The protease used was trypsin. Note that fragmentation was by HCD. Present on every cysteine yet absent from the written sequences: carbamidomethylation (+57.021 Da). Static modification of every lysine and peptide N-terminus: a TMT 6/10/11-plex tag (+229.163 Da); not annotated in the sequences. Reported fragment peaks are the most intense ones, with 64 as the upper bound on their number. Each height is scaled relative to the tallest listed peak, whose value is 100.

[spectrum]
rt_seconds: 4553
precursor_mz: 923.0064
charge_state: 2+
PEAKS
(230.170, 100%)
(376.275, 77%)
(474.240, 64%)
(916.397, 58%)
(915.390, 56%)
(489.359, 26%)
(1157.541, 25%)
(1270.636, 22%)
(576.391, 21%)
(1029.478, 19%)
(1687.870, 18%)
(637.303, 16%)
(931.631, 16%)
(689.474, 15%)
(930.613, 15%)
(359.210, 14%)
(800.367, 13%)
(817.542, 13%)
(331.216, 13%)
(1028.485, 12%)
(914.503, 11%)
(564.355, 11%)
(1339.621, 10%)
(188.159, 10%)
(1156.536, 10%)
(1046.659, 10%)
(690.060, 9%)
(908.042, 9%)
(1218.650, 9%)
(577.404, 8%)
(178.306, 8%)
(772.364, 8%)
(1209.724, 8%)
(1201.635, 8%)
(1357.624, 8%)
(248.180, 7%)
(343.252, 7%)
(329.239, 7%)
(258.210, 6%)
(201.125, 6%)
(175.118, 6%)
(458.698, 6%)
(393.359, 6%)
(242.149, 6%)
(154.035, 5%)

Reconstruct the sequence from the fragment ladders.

The precursor, m/z 923.0064 with charge state 2+, has neutral mass 1843.998 Da.

The y ladder begins at 19.018 (water plus a proton) and is read from the C-terminus:
y1 376.275: +357.257 = K(+229.16)
y2 489.359: +113.084 = L/I
y3 576.391: +87.032 = S
y4 689.474: +113.083 = L/I
y5 817.542: +128.068 = Q
y6 930.613: +113.071 = L/I
Last y -> MH+ (whole peptide): 914.39 = residues not identified by this step

Here is the b series, read from the N-terminus and starting from a proton (1.007):
b1 359.210: +358.203 = E with the terminal +229.16
b2 474.240: +115.030 = D
b3 637.303: +163.063 = Y
b4 800.367: +163.064 = Y
b5 915.390: +115.023 = D
b6 1028.485: +113.095 = L/I
b7 1156.536: +128.051 = Q

This spectrum was matched to EDYYDIQLSIK, which has a computed mass of 1843.997 Da. Note that the steps do not separate L from I.

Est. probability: 0.99
Interpreted peaks: {"cleaved tag": 230.17, "y1": 376.28, "b2": 474.24, "b5 M+1": 916.40, "b5": 915.39, "y2": 489.36, "y3": 576.39, "b3": 637.30, "y4": 689.47, "y6": 930.61, "b1": 359.21, "b4": 800.37, "y5": 817.54, "a1": 331.22, "b6": 1028.49, "b9-NH3": 1339.62, "b7": 1156.54, "int LS": 201.13, "int IQ": 242.15}